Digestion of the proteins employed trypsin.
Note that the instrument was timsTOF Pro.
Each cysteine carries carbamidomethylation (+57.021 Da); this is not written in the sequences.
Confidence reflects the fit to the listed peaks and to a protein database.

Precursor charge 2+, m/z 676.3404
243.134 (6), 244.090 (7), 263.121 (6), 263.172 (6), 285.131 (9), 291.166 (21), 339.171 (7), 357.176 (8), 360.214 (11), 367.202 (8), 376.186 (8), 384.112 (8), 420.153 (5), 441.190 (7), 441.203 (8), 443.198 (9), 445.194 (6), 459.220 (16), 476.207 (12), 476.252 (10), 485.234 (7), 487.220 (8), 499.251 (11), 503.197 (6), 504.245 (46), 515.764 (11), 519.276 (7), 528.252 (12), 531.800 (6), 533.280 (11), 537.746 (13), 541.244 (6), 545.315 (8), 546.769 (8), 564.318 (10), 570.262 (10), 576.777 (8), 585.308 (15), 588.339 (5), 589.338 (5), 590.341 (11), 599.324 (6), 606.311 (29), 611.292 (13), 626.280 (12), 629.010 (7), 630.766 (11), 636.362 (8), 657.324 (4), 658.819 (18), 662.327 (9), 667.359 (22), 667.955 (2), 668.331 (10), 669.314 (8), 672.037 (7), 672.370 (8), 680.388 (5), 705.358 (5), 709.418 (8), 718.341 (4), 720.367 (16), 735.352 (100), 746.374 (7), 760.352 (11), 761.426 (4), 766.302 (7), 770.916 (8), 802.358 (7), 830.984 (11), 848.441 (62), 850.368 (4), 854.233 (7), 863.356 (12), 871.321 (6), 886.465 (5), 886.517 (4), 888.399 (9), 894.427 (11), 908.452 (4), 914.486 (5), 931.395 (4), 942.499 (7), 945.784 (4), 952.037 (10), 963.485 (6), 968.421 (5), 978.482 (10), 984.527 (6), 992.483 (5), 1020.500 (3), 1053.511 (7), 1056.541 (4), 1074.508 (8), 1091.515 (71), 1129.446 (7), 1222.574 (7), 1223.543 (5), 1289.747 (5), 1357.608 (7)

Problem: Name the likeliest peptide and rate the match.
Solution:
  LFNEIESEVSGK, probability 0.99

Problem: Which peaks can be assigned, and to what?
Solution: 735.352 y7 | 1091.515 y10 | 848.441 y8 | 504.245 b4 | 606.311 y6 | 291.166 y3 | 537.746 y10-NH3^2 | 611.292 y11-NH3^2 | 476.252 a4 | 357.176 int NEI | 1074.508 y10-NH3 | 487.220 b4-NH3 | 746.374 b6 | 519.276 y5 | 445.194 int ESEV | 599.324 b5-H2O

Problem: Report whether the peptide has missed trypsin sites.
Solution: There are none.

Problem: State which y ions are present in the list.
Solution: y3, y5, y6, y7, y8 and y10.